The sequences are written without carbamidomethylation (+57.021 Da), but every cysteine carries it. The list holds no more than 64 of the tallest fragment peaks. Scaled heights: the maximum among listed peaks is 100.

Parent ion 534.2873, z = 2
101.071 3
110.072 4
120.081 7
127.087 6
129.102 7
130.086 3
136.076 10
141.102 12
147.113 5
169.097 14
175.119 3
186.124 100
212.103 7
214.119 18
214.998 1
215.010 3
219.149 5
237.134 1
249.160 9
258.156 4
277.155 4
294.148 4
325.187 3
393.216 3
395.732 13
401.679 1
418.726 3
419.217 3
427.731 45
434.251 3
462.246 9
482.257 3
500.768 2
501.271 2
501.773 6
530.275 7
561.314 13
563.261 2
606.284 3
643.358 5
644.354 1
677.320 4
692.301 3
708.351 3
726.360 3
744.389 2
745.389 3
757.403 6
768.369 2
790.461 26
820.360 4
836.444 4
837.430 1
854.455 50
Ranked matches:
1. NVPNLHVM(ox)K (confidence 0.99)
Modified residues: oxidation on M8
Monoisotopic mass: 1066.5594 Da
Error: +0.7 ppm
Measured neutral mass: 1066.560 Da
Residues the ladder does not order: N1-V2
Interpreted peaks:
101.071 3 ?
110.072 4 immonium H
120.081 7 ?
127.087 6 ?
129.102 7 y1-H2O
130.086 3 y1-NH3
136.076 10 ?
141.102 12 ?
147.113 5 y1
169.097 14 ?
175.119 3 ?
186.124 100 a2
212.103 7 PN internal
214.119 18 b2
214.998 1 ?
215.010 3 ?
219.149 5 ?
237.134 1 HV internal
249.160 9 ?
258.156 4 ?
277.155 4 ?
294.148 4 y2
325.187 3 PNL internal
393.216 3 y3
395.732 13 y7-CH4SO++
401.679 1 ?
418.726 3 ?
419.217 3 y7-NH3++
427.731 45 y7++
434.251 3 ?
462.246 9 PNLH internal
482.257 3 ?
500.768 2 ?
501.271 2 ?
501.773 6 ?
530.275 7 y4
561.314 13 PNLHV internal
563.261 2 ?
606.284 3 ?
643.358 5 y5
644.354 1 ?
677.320 4 ?
692.301 3 ?
708.351 3 PNLHVM(ox) internal
726.360 3 ?
744.389 2 ?
745.389 3 ?
757.403 6 y6
768.369 2 ?
790.461 26 y7-CH4SO
820.360 4 ?
836.444 4 ?
837.430 1 y7-NH3
854.455 50 y7

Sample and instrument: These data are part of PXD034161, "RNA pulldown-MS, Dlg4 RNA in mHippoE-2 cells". The origin of the sample is Mus musculus. The sample: strain: mHippoE-2; material: hippocampal cell line lysate; extract: RNA pulldown, streptavidin-agarose, biotin elution. Digestion protease: trypsin. Spectra from Q Exactive HF.